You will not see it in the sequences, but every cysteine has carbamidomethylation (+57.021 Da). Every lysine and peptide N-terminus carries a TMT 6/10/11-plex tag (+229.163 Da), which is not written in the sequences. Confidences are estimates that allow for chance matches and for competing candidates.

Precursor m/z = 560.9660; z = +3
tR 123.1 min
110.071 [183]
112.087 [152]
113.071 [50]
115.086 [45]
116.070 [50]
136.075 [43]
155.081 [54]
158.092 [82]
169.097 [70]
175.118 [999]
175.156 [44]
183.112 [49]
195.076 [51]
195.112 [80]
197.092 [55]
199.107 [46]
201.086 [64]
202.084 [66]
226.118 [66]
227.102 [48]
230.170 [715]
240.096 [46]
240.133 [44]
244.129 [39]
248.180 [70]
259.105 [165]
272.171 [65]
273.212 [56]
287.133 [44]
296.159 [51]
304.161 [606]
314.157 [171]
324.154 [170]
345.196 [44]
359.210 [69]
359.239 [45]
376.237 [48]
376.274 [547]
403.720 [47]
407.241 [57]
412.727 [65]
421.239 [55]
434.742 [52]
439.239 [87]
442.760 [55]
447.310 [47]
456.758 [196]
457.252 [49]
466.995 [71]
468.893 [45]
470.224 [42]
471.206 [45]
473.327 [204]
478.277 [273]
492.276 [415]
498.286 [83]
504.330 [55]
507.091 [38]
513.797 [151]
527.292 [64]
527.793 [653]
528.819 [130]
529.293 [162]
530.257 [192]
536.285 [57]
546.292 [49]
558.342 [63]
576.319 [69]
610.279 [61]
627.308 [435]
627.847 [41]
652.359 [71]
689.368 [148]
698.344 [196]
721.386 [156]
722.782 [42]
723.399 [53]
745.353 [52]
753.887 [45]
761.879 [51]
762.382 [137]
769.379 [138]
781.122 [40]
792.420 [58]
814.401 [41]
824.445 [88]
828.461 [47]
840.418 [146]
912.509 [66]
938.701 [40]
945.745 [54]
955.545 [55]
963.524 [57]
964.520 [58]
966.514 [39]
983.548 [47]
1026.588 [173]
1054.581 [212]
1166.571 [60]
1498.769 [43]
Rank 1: ERPGATAAAPPEER - high
Chemical formula: C68[13C]4H118N21[15N]O24
Calculated monoisotopic mass: 1679.8794 Da
Mass error: -1.9 ppm
Bond coverage: 9 of 13
Protein match: Ricin B lectin domain-containing protein (CHLRE_16g682550v5, A0A2K3CUZ0)
Order taken from the database: P3-T6, P11-E12
Fragment matches: [(175.12, "y1+"), (304.16, "y2+"), (530.26, "y4+"), (627.31, "y5+"), (314.16, "y5++"), (698.34, "y6+"), (769.38, "y7+"), (840.42, "y8+"), (1166.57, "y12+"), (359.21, "b1+"), (421.24, "b6++"), (912.51, "b7+"), (456.76, "b7++"), (983.55, "b8+"), (492.28, "b8++"), (1054.58, "b9+"), (527.79, "b9++"), (576.32, "b10++"), (689.37, "b12++"), (753.89, "b13++"), (158.09, "y1-NH3+"), (287.13, "y2-NH3+"), (610.28, "y5-NH3+"), (498.29, "b2-NH3+"), (652.36, "b4-NH3+"), (723.40, "b5-NH3+"), (824.45, "b6-NH3+"), (412.73, "b6-NH3++"), (966.51, "b8-NH3+"), (955.55, "a8+"), (1026.59, "a9+"), (155.08, "int(PG)"), (169.10, "int(AP)"), (195.11, "int(PP)"), (199.11, "int(PE-CO)"), (226.12, "int(PGA)"), (227.10, "int(PE)"), (240.13, "int(AAP)"), (244.13, "int(ATA)"), (324.15, "int(PPE)"), (112.09, "imm R-NH3"), (230.17, "whole tag")]

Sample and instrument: The sample originates from Chlamydomonas reinhardtii. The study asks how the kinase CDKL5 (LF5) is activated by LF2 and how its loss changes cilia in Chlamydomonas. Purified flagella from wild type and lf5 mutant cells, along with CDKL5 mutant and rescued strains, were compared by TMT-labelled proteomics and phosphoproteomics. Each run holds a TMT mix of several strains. The protease used was trypsin. Peptide fragmentation: HCD.